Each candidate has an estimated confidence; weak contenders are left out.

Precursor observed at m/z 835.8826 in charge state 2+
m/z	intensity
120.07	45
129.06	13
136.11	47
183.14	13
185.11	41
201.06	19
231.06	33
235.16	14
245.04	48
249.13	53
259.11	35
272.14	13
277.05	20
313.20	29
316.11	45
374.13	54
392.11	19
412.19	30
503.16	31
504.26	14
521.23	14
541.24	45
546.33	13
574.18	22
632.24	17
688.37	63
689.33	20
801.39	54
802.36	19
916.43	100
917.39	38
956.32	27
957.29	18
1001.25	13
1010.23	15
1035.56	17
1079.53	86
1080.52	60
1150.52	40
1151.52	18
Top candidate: EFDEAYDLFEVQR[+10.0083] (99%)
Mods: a heavy SILAC label on R13
Chemical formula: C69[13C]6H105N13[15N]4O26
Theoretical neutral mass: 1669.7499 Da
Explained intensity: 76%
Backbone bonds with an ion: 11 of 12
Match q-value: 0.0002
Assignments: 120.07 -> immonium F, 136.11 -> immonium Y, 185.11 -> y1, 249.13 -> a2, 259.11 -> b2-H2O, 277.05 -> b2, 313.20 -> y2, 374.13 -> b3-H2O, 392.11 -> b3, 412.19 -> y3, 503.16 -> b4-H2O, 504.26 -> b4-H2O iso1, 521.23 -> b4, 541.24 -> y4, 574.18 -> b5-H2O, 688.37 -> y5, 689.33 -> y5 iso1, 801.39 -> y6, 802.36 -> y6 iso1, 916.43 -> y7, 917.39 -> y7 iso1, 1079.53 -> y8, 1080.52 -> y8 iso1, 1150.52 -> y9, 1151.52 -> y9 iso1

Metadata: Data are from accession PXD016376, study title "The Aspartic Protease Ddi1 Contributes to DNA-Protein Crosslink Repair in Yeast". Sample organism: Saccharomyces cerevisiae. Sample details: material: chromatin fraction. The peptides come from proteins digested with trypsin. Instrument: Orbitrap Fusion; fragmentation: HCD. Low-resolution MS/MS; allow 0.5 m/z on fragment masses.